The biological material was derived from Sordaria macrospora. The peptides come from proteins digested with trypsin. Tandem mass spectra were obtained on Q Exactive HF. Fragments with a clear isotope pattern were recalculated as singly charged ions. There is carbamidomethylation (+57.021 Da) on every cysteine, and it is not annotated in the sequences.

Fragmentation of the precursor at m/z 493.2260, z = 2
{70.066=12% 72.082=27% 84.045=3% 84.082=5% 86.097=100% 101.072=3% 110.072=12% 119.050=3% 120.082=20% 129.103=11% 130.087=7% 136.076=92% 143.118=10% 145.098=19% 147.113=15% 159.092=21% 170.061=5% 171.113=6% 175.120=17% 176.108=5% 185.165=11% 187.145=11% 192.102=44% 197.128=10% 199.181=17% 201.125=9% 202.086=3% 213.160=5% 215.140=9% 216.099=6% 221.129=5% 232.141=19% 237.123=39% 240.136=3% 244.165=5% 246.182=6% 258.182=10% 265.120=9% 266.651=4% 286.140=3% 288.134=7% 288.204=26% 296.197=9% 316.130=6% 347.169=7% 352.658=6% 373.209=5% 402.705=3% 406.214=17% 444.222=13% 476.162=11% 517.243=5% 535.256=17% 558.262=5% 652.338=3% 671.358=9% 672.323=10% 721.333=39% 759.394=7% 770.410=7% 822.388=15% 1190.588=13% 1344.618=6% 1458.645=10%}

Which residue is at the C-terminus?
Lysine, written K.

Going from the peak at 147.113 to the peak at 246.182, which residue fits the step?
The gap amounts to 99.069; the matching residue is valine (V) at residue mass 99.068.

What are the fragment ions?
147.113 is y1 | 246.182 is y2 | 406.214 is y3 | 535.256 is y4 | 721.333 is y5 | 822.388 is y6 | 265.120 is b2 | 129.103 is y1-H2O | 130.087 is y1-NH3 | 517.243 is y4-H2O | 352.658 is y5-NH3 2+ | 237.123 is a2 | 476.162 is WEC internal | 72.082 is imm(V) | 84.045 is imm(E-H2O) | 84.082 is imm(K-NH3) | 136.076 is imm(Y) | 159.092 is imm(W)

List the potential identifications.
1. YTWECVK (99%)